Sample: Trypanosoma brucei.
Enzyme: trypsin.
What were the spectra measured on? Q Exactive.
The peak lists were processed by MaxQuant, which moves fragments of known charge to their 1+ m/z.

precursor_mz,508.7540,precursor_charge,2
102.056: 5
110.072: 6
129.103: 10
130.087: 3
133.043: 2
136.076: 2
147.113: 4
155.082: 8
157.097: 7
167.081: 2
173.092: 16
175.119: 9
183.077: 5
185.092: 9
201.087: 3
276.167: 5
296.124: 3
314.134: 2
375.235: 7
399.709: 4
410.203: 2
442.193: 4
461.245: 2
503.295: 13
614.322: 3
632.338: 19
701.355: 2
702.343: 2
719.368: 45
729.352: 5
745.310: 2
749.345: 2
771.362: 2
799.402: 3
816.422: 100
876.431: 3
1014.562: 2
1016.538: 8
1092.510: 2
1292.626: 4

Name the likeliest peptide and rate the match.
  EAPSEQVTR, 0.99

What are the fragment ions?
[(175.119, "y1"), (276.167, "y2"), (375.235, "y3"), (503.295, "y4"), (632.338, "y5"), (719.368, "y6"), (816.422, "y7"), (201.087, "b2"), (614.322, "y5-H2O"), (701.355, "y6-H2O"), (702.343, "y6-NH3"), (799.402, "y7-NH3"), (399.709, "y7-H2O^2"), (183.077, "b2-H2O"), (102.056, "a1"), (173.092, "a2"), (157.097, "PS-CO internal"), (167.081, "PS-H2O internal"), (185.092, "PS internal"), (296.124, "PSE-H2O internal"), (314.134, "PSE internal"), (442.193, "PSEQ internal")]

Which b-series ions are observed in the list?
b2.

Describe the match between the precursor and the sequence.
Theoretical m/z 508.7540; mass error 0.0 ppm.

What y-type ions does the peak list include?
y1, y2, y3, y4, y5, y6 and y7.

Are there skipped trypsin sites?
It has none.